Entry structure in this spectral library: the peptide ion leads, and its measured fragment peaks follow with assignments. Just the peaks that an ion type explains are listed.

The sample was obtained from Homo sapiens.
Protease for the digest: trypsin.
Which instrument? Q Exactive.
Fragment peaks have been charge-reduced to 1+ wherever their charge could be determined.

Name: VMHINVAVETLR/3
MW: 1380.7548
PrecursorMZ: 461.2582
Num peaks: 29
158.092 2 y1-NH3
175.118 17 y1
187.143 3 int. TL-CO
215.137 1 int. TL
223.154 2 int. HI-CO
229.117 4 int. VE
251.149 3 int. HI
269.105 4 int. MH
271.176 8 y2-NH3
288.202 3 y2
298.153 2 b5^2
330.164 2 int. VET
365.189 3 int. HIN
368.175 24 b3
372.223 2 y3-NH3
389.250 26 y3
481.259 13 b4
496.230 4 int. MHIN
500.280 10 y4-H2O
518.291 87 y4
567.304 4 a5
578.278 4 b5-NH3
595.300 47 b5
599.350 3 y5-H2O
617.358 100 y5
677.344 3 b6-NH3
688.396 17 y6
694.368 46 b6
765.409 17 b7
Est. probability: 99%

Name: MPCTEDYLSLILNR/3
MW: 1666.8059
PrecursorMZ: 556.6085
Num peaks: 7
175.118 9 y1
289.161 10 y2
402.245 65 y3
515.327 94 y4
628.408 31 y5
677.223 39 b6
715.441 100 y6
Est. probability: 99%

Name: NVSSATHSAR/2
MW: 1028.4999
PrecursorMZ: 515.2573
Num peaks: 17
175.119 2 y1
186.124 39 a2
197.092 2 b2-NH3
214.119 14 b2
301.151 2 b3
333.188 4 y3
365.185 2 y7^2
470.248 7 y4
506.254 2 prec-H2O^2
571.295 9 y5
642.333 9 y6
729.364 18 y7
798.388 3 y8-H2O
799.377 3 y8-NH3
816.396 100 y8
915.462 3 y9
1029.506 12 prec
Est. probability: 99%

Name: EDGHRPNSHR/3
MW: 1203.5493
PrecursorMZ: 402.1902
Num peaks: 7
175.119 19 y1
375.194 19 y6-NH3^2
383.708 42 y6^2
452.235 17 y7^2
472.236 24 y8-NH3^2
610.306 39 y5
960.486 100 y8
Est. probability: 99%